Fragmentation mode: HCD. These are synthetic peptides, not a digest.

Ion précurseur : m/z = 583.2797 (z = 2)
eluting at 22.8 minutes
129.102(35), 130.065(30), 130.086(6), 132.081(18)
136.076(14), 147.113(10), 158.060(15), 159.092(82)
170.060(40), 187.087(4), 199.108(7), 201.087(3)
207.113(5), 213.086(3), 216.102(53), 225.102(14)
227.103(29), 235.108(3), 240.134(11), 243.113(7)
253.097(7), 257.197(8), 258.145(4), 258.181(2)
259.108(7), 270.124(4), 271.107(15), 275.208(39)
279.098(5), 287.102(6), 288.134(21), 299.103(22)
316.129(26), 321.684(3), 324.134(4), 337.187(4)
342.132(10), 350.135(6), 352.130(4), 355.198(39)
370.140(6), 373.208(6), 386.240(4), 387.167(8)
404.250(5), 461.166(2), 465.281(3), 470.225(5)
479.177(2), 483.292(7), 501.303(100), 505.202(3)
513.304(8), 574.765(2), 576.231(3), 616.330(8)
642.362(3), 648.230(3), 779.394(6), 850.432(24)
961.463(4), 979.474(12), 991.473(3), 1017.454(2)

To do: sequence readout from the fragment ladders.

The precursor's neutral mass is 1164.545 Da, given m/z 583.2797 and charge 2+.

Here is the y series, read from the C-terminus and starting from water plus a proton (19.018):
y1 147.113: +128.095 = K
y2 275.208: +128.095 = K
y3 404.250: +129.042 = E
y4 501.303: +97.053 = P
y5 616.330: +115.027 = D
y6 779.394: +163.064 = Y
y7 850.432: +71.038 = A
y8 979.474: +129.042 = E
Remainder from the last y ion to MH+: 186.08 = W

Reading from the N-terminal end, the b series starts at a proton (1.007):
b2 316.129: +315.122 = a gap that fits E + W (order open)
b3 387.167: +71.038 = A

The matching peptide is WEAYDPEKK; 1164.545 Da is its calculated mass.

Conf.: 0.99
What each peak is: y1-H2O at 129.102 | y1-NH3 at 130.086 | immonium Y at 136.076 | y1 at 147.113 | immonium W at 159.092 | PE-CO internal at 199.108 | EA internal at 201.087 | AY-CO internal at 207.113 | DP internal at 213.086 | PE internal at 227.103 | AY internal at 235.108 | EK-H2O internal at 240.134 | y2-H2O at 257.197 | EK internal at 258.145 | y2-NH3 at 258.181 | y2 at 275.208 | YD internal at 279.098 | a2 at 288.134 | b2 at 316.129 | PEK-H2O internal at 337.187 | DPE internal at 342.132 | AYD internal at 350.135 | PEK internal at 355.198 | y3-H2O at 386.240 | b3 at 387.167 | y3 at 404.250 | DPEK internal at 470.225 | EAYD internal at 479.177 | y4-H2O at 483.292 | y4 at 501.303 | parent-NH3++ at 574.765 | y5 at 616.330 | y6 at 779.394 | y7 at 850.432 | y8-H2O at 961.463 | y8 at 979.474